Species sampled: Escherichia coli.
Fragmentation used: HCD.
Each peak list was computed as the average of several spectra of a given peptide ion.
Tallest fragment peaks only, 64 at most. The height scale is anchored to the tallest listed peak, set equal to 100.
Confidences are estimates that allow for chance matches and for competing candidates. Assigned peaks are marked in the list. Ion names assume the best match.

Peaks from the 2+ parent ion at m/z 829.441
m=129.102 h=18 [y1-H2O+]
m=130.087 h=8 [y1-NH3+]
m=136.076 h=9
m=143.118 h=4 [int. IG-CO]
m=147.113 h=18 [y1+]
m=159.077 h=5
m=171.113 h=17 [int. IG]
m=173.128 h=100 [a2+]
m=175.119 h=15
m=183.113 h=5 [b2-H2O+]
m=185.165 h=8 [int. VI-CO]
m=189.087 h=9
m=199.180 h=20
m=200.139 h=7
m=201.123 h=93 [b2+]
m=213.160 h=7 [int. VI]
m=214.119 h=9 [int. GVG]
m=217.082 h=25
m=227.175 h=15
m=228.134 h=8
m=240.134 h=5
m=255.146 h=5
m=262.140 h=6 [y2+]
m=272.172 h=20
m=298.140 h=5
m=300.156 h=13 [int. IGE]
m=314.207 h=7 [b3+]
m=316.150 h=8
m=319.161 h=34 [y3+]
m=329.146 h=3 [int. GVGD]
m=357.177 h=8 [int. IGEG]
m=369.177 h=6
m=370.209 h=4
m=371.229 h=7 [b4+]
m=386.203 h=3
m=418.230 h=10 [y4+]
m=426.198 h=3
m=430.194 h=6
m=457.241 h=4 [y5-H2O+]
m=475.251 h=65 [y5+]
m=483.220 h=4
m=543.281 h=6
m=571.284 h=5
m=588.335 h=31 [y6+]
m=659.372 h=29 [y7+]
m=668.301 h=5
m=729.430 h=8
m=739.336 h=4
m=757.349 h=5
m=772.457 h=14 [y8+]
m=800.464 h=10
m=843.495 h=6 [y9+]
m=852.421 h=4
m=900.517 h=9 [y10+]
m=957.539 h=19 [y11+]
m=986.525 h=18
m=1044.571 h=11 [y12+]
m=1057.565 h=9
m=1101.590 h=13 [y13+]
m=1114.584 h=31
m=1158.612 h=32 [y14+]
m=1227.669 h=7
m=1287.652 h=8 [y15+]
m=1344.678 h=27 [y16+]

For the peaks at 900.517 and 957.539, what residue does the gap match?
The match is glycine (G): gap 57.022, residue mass 57.021.

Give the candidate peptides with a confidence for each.
* TVIGEGGSGGALAIGVGDK | very high, 99%

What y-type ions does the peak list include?
y1, y2, y3, y4, y5, y6, y7, y8, y9, y10, y11, y12, y13, y14, y15 and y16.